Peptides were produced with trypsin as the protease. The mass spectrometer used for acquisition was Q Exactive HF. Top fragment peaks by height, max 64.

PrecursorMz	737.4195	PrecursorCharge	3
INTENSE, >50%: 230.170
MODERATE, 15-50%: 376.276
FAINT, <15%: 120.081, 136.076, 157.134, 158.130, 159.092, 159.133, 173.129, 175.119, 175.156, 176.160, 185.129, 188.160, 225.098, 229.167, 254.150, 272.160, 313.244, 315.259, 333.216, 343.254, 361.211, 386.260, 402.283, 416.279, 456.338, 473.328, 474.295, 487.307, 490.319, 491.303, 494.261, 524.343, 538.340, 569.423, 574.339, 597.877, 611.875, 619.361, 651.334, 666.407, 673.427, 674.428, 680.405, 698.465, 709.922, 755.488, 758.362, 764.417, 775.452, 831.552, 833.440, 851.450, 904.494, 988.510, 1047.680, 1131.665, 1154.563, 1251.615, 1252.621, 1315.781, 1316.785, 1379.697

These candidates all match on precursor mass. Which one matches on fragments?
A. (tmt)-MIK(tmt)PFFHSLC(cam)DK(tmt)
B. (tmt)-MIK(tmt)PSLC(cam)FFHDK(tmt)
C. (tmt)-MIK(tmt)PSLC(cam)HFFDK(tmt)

Answer A: (tmt)-MIK(tmt)PFFHSLC(cam)DK(tmt).

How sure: near certain
Peak assignments: imm F 120.08, tag ion 230.17, a1 333.22, b1 361.21, y1 376.28, b3++ 416.28, b2 474.30, y2 491.30, b5++ 538.34, b6++ 611.88, y3 651.33, b7++ 680.41, y4 764.42, b3 831.55, y5-H2O 833.44, y5 851.45, y6 988.51, y9 1379.70